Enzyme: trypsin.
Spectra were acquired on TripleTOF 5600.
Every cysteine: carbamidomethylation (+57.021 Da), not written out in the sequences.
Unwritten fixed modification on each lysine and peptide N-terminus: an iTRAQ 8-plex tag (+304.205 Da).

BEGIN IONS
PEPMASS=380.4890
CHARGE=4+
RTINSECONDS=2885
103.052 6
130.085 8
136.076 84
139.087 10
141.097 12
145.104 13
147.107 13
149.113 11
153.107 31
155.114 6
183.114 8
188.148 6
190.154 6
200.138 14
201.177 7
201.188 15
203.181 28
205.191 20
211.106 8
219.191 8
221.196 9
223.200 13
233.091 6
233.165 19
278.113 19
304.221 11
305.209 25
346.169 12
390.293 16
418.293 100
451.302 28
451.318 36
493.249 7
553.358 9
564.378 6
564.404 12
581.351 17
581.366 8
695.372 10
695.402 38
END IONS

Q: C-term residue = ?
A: Lysine, K.

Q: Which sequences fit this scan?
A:
1. LYNLFLK, 98%

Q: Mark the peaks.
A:
136.08: imm. Y
278.11: int. YN
418.29: b1
451.32: y1
553.36: a2
564.40: y2
581.37: b2
695.40: b3